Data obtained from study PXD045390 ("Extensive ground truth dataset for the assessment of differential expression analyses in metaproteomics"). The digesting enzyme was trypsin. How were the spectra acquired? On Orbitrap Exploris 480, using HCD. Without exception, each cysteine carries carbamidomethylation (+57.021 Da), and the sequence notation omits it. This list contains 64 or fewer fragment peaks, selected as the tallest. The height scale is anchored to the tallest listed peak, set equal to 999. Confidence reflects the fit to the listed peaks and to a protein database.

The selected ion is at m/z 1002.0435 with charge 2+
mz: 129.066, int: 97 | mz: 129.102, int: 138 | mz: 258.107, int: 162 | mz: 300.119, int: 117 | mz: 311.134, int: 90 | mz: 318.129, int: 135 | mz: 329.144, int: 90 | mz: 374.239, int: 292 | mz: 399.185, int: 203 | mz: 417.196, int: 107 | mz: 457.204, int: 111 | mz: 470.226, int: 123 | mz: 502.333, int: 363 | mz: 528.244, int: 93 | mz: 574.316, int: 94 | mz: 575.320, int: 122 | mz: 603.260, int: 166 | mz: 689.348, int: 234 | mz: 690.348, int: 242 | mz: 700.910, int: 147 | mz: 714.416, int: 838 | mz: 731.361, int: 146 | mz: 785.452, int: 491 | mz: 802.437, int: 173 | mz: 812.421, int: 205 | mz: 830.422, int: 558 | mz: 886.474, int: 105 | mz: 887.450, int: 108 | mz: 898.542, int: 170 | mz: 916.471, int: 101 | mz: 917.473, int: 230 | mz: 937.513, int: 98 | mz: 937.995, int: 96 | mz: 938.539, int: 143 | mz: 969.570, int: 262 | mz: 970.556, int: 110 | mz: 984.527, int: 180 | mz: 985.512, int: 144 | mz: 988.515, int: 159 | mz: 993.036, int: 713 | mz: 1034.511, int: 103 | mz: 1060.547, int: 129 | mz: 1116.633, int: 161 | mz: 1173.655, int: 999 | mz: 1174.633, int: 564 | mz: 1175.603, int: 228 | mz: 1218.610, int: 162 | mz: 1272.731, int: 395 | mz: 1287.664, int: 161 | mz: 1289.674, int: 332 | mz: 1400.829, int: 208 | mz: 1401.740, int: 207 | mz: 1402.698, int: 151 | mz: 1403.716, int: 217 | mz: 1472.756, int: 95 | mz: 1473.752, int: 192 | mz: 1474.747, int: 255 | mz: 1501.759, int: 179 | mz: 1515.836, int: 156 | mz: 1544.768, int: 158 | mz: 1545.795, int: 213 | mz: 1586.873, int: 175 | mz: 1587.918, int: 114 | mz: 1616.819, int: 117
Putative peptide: ESTVADKVGFALAPDKGLGK
Match confidence: 99%
Mods: none
Chemical formula: C89H147N23O29
Precursor mass error: -0.5 ppm
Explained intensity: 62%
Bond coverage: 14 of 19
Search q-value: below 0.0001
Measured neutral mass: 2002.072 Da
Assignments:
mz: 129.066, int: 97 unknown | mz: 129.102, int: 138 y1-18 | mz: 258.107, int: 162 unknown | mz: 300.119, int: 117 b3-18 | mz: 311.134, int: 90 unknown | mz: 318.129, int: 135 b3 | mz: 329.144, int: 90 unknown | mz: 374.239, int: 292 y4 | mz: 399.185, int: 203 b4-18 | mz: 417.196, int: 107 b4 | mz: 457.204, int: 111 unknown | mz: 470.226, int: 123 b5-18 | mz: 502.333, int: 363 y5 | mz: 528.244, int: 93 unknown | mz: 574.316, int: 94 unknown | mz: 575.320, int: 122 unknown | mz: 603.260, int: 166 b6 | mz: 689.348, int: 234 unknown | mz: 690.348, int: 242 unknown | mz: 700.910, int: 147 y14(2+) | mz: 714.416, int: 838 y7 | mz: 731.361, int: 146 b7 | mz: 785.452, int: 491 y8 | mz: 802.437, int: 173 unknown | mz: 812.421, int: 205 b8-18 | mz: 830.422, int: 558 b8 | mz: 886.474, int: 105 unknown | mz: 887.450, int: 108 b9 | mz: 898.542, int: 170 y9 | mz: 916.471, int: 101 unknown | mz: 917.473, int: 230 unknown | mz: 937.513, int: 98 y19(2+) | mz: 937.995, int: 96 unknown | mz: 938.539, int: 143 unknown | mz: 969.570, int: 262 y10 | mz: 970.556, int: 110 unknown | mz: 984.527, int: 180 unknown | mz: 985.512, int: 144 unknown | mz: 988.515, int: 159 unknown | mz: 993.036, int: 713 precursor-18(2+) | mz: 1034.511, int: 103 b10 | mz: 1060.547, int: 129 unknown | mz: 1116.633, int: 161 y11 | mz: 1173.655, int: 999 y12 | mz: 1174.633, int: 564 unknown | mz: 1175.603, int: 228 unknown | mz: 1218.610, int: 162 unknown | mz: 1272.731, int: 395 y13 | mz: 1287.664, int: 161 unknown | mz: 1289.674, int: 332 b13 | mz: 1400.829, int: 208 y14 | mz: 1401.740, int: 207 unknown | mz: 1402.698, int: 151 unknown | mz: 1403.716, int: 217 unknown | mz: 1472.756, int: 95 unknown | mz: 1473.752, int: 192 a15 | mz: 1474.747, int: 255 a15 iso1 | mz: 1501.759, int: 179 b15 | mz: 1515.836, int: 156 y15 | mz: 1544.768, int: 158 unknown | mz: 1545.795, int: 213 unknown | mz: 1586.873, int: 175 y16 | mz: 1587.918, int: 114 unknown | mz: 1616.819, int: 117 unknown